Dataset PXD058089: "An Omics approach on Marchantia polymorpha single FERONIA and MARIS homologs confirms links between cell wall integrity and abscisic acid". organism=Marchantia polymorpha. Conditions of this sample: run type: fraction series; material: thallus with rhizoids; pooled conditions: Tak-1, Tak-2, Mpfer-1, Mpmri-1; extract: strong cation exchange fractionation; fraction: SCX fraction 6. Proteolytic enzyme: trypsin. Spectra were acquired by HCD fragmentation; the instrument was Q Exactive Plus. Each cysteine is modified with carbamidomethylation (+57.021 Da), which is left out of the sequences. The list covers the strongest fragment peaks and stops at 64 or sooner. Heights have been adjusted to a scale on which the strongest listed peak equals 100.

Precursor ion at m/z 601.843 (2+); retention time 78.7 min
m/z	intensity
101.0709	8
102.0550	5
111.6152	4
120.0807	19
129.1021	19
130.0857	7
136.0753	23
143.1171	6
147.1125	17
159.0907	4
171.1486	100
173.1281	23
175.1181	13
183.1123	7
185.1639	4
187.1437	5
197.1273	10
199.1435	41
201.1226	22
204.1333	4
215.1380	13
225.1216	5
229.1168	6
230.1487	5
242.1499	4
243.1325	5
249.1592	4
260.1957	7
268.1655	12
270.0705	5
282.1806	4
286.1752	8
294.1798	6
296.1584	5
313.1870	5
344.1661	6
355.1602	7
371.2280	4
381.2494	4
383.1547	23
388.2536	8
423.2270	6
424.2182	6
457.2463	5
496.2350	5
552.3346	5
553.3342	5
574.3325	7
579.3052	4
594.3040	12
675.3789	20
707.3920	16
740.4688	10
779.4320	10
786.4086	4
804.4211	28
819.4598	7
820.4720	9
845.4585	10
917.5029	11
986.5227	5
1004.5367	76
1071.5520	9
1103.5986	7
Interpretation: VVSLETWQLK
Certainty: high
Mods: none; Molecular formula: C56H91N13O16; Intensity explained: 63%; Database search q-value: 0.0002
Assigned peaks: 101.0709 [Imm-Q] | 102.0550 [Imm-E] | 129.1021 [y1-H2O] | 130.0857 [y1-NH3] | 147.1125 [y1] | 159.0907 [Imm-W] | 171.1486 [a2] | 173.1281 [internal SL-CO] | 183.1123 [internal SL-H2O] | 199.1435 [b2] | 201.1226 [internal SL] | 215.1380 [internal LE-CO] | 225.1216 [internal LE-H2O] | 242.1499 [internal QL] | 243.1325 [internal LE] | 260.1957 [y2] | 268.1655 [b3-H2O] | 286.1752 [b3] | 371.2280 [y3-NH3] | 381.2494 [b4-H2O] | 388.2536 [y3] | 574.3325 [y4] | 675.3789 [y5] | 786.4086 [y6-H2O] | 804.4211 [y6] | 917.5029 [y7] | 986.5227 [y8-H2O] | 1004.5367 [y8] | 1103.5986 [y9]